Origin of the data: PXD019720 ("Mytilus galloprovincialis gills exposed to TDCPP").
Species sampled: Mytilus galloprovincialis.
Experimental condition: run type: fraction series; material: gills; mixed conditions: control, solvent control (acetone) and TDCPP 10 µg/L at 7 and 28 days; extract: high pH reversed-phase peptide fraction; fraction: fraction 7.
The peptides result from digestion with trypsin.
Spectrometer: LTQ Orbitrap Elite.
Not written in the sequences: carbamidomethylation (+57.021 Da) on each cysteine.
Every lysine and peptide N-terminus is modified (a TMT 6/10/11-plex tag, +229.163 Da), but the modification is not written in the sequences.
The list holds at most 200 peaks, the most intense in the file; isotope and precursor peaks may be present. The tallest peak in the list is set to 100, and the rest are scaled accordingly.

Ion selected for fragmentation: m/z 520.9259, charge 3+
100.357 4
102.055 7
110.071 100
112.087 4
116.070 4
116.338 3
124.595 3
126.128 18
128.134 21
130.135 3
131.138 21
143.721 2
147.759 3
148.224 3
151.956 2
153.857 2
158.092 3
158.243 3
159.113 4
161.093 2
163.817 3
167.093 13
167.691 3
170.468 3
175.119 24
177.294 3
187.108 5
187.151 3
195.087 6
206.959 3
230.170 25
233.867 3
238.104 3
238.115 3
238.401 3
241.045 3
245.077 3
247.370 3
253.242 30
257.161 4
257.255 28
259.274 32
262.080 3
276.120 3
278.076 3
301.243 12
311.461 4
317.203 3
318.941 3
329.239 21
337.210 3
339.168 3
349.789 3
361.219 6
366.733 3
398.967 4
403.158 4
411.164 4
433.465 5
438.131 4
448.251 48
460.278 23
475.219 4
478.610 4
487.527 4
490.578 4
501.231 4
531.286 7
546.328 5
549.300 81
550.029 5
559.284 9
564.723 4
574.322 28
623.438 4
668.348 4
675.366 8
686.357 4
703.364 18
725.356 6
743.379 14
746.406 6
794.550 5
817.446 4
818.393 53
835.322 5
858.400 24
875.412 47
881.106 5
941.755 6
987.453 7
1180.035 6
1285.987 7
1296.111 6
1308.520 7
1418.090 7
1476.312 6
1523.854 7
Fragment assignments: 102.055 [Imm-E], 110.071 [Imm-H], 112.087 [Imm-R-NH3], 126.128 [tag reporter], 128.134 [tag reporter], 130.135 [tag reporter], 131.138 [tag reporter], 158.092 [y1-NH3], 159.113 [int SV-CO], 167.093 [int GH-CO], 175.119 [y1], 187.108 [int SV], 195.087 [int GH], 230.170 [whole tag], 245.077 [int ED], 257.161 [y2-NH3], 276.120 [int TSS], 301.243 [a1], 329.239 [b1], 361.219 [y3], 411.164 [int DGHT], 448.251 [y4], 460.278 [b2], 531.286 [y5-H2O], 546.328 [a3], 549.300 [y5], 574.322 [b3], 668.348 [y6-H2O], 675.366 [a4], 686.357 [y6], 703.364 [b4], 743.379 [y7], 818.393 [b5], 858.400 [y8], 875.412 [b6], 987.453 [y9]
First choice: VMNEDGHTSSVR
Match probability: 0.99
Molecular formula: C60[13C]4H106N19[15N]O23S
Error: -0.4 ppm
Cleavages seen: 10 of 11
Protein match: DnaJ homolog subfamily B member 13 (MGAL_10B056970, A0A8B6DBX9)
Residues: 166-177
Organism: Mytilus galloprovincialis
Precursor neutral mass: 1559.756 Da
Residues the ladder does not order: S10-V11